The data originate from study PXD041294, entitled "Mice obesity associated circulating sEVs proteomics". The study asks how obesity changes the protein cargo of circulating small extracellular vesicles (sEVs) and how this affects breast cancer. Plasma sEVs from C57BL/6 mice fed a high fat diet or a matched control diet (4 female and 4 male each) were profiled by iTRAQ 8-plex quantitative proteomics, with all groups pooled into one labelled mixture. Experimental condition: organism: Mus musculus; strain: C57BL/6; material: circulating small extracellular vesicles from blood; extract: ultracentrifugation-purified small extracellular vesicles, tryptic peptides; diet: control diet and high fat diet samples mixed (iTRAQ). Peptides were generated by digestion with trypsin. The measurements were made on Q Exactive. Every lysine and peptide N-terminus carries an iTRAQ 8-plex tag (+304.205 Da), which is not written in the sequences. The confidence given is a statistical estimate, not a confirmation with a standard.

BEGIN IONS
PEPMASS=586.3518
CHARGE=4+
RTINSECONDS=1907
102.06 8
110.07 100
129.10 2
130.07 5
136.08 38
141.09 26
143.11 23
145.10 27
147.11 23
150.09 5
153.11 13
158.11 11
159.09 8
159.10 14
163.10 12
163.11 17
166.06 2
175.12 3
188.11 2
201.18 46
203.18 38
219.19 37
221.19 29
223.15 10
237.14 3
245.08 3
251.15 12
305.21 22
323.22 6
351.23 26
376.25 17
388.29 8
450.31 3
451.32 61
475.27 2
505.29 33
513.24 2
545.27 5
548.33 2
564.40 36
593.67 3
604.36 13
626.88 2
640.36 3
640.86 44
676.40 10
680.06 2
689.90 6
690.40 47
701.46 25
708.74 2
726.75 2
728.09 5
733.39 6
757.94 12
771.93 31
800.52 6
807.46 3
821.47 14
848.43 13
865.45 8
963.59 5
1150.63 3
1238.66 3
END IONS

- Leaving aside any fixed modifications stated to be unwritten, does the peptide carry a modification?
  The answer is no.

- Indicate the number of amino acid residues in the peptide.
  It contains 12 residues.

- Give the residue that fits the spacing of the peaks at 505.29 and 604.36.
  A gap of 99.07 fits valine (V), residue mass 99.07.

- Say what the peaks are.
  451.32: y1 +K | 564.40: y2 +L | 701.46: y3 +H | 351.23: y3²⁺ | 963.59: y5 +YV | 376.25: b1 +A | 505.29: b2 +E | 604.36: b3 +V | 733.39: b4 +E | 848.43: b5 +D | 640.86: b6²⁺ +K | 690.40: b7²⁺ +V | 771.93: b8²⁺ +Y | 821.47: b9²⁺ +V | 593.67: b10³⁺ +H | 223.15: HL-CO internal | 237.14: VH internal | 245.08: ED internal | 251.15: HL internal | 548.33: DK internal | 102.06: immonium E | 110.07: immonium H | 136.08: immonium Y | 305.21: whole tag

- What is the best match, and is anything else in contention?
  #1 AEVEDKVYVHLK [99%]

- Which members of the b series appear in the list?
  b1, b2, b3, b4, b5, b6, b7, b8, b9 and b10.

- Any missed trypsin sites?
  1 in total, after K6.